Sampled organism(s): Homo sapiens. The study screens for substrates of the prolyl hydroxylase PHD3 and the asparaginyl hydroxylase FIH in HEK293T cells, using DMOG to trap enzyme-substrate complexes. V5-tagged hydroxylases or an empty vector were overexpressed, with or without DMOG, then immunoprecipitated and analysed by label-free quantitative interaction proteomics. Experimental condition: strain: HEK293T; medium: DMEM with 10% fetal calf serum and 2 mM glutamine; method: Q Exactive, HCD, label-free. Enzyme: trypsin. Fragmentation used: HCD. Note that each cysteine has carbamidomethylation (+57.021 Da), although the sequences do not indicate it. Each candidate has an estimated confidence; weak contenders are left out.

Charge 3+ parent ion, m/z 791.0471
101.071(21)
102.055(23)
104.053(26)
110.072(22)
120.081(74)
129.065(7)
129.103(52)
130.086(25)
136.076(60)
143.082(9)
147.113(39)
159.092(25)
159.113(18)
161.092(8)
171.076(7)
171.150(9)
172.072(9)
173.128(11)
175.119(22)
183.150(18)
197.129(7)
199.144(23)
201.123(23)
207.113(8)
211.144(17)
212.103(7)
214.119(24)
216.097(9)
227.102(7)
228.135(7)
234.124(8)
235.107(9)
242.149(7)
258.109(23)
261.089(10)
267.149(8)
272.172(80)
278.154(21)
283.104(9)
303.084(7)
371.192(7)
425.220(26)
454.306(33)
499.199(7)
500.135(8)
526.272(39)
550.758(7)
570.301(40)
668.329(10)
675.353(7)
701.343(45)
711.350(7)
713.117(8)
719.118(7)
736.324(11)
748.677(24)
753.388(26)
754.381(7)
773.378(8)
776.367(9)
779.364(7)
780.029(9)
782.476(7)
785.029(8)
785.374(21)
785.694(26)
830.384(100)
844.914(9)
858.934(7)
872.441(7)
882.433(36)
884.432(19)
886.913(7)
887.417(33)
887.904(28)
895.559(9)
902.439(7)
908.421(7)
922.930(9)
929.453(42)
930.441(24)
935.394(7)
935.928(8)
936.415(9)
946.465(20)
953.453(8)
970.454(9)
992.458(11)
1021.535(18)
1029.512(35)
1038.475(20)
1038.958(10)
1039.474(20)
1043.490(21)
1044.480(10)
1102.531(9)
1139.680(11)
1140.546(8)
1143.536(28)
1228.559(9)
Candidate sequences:
  RGDQIMEVNGQNFENITFMK (confidence 99%)
PTMs: none | Calculated monoisotopic mass: 2370.1097 Da | Precursor mass error: +4.1 ppm | Intensity explained: 43% | Backbone bonds with an ion: 14 of 19 | Source protein: Rap guanine nucleotide exchange factor 6 (RAPGEF6, Q8TEU7) | Location: 574-593 | Residues the ladder does not order: R1-I5, N15-I16
Ion assignments:
ion	m/z
y1 +K	147.113
y2 +M	278.154
y3 +F	425.220
y4 +T	526.272
y6 +NI	753.388
y7 +E	882.433
y8 +F	1029.512
y9 +N	1143.536
b5	570.301
b6 +M	701.343
b7 +E	830.384
b8 +V	929.453
b9 +N	1043.490
b10++ +G	550.758
b11 +Q	1228.559
y1-H2O	129.103
y1-NH3	130.086
b18-H2O++	1038.475
b18-NH3++	1038.958
p-H2O+++	785.029
p-NH3+++	785.374
Imm-Q	101.071
Imm-E	102.055
Imm-M	104.053
Imm-F	120.081